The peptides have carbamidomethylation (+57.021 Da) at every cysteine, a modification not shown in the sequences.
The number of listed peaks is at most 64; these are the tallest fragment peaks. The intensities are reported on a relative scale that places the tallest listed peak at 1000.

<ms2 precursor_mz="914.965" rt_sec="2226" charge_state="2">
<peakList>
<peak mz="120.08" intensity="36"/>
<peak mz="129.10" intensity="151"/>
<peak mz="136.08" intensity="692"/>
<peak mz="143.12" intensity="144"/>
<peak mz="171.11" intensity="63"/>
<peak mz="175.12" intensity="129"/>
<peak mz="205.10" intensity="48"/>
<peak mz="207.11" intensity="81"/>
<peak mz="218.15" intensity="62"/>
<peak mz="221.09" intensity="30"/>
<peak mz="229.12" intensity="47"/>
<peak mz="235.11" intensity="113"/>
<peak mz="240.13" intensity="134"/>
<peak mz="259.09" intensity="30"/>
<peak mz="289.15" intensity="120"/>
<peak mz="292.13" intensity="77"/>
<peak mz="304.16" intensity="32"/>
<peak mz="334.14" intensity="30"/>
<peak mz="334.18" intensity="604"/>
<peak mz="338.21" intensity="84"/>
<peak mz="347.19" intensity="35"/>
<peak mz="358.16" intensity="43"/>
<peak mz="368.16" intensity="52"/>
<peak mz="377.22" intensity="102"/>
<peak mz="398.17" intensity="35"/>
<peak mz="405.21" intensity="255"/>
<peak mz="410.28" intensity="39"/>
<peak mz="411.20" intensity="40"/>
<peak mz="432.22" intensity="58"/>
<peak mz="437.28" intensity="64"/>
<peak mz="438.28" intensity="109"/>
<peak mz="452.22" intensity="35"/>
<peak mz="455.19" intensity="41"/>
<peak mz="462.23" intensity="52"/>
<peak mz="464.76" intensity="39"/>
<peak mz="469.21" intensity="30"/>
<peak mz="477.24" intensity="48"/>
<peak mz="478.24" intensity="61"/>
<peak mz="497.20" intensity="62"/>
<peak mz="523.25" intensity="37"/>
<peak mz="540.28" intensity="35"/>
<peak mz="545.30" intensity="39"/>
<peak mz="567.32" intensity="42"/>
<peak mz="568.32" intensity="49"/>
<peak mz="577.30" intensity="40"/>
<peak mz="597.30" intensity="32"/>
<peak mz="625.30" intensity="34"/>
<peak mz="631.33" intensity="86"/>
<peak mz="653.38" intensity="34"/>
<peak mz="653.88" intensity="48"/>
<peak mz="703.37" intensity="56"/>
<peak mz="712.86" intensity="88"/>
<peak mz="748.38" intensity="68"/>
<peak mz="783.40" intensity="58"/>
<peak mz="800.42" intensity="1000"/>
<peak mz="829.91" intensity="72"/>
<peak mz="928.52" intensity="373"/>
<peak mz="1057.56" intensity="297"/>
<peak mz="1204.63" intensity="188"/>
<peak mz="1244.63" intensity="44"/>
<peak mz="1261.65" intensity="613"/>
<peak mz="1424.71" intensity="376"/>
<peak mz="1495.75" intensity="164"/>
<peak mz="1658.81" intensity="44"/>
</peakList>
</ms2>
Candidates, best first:
  GIYAYGFEKPSAIQQ(deam)R: strong
  GIYAYGFEKPSAIQ(deam)QR: very weak
The peaks do not settle the modification site.
Elemental formula: C84H125N21O25; Theoretical neutral mass: 1827.9155 Da; Intensity explained: 82%; Bonds covered: 13 of 15; Residues whose order the peaks leave open: G1-I2, S11-A12
Assignments for the first candidate:
m/z 175.12: y1
m/z 304.16: y2
m/z 432.22: y3
m/z 545.30: y4
m/z 703.37: y6
m/z 800.42: y7
m/z 928.52: y8
m/z 464.76: y8^2
m/z 1057.56: y9
m/z 1204.63: y10
m/z 1261.65: y11
m/z 631.33: y11^2
m/z 1424.71: y12
m/z 712.86: y12^2
m/z 1495.75: y13
m/z 748.38: y13^2
m/z 1658.81: y14
m/z 829.91: y14^2
m/z 171.11: b2
m/z 334.18: b3
m/z 405.21: b4
m/z 625.30: b6
m/z 783.40: y7-NH3
m/z 1244.63: y11-NH3
m/z 143.12: a2
m/z 377.22: a4
m/z 597.30: a6
m/z 205.10: int. GF
m/z 207.11: int. YA-CO
m/z 221.09: int. YG
m/z 235.11: int. YA
m/z 292.13: int. AYG
m/z 334.14: int. GFE
m/z 368.16: int. YGF
m/z 398.17: int. YAY
m/z 455.19: int. YAYG
m/z 462.23: int. GFEK
m/z 497.20: int. YGFE
m/z 120.08: imm(F)
m/z 136.08: imm(Y)

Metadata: The sample analysed here came from Homo sapiens. Sample conditions: clinical group: histologically normal; time: fetal; material: heart; extract: basic reversed-phase peptide fractionation; method: basic reversed-phase fractionation, LTQ Orbitrap Elite; fraction: 04. Digestion enzyme: trypsin. Fragmented using HCD.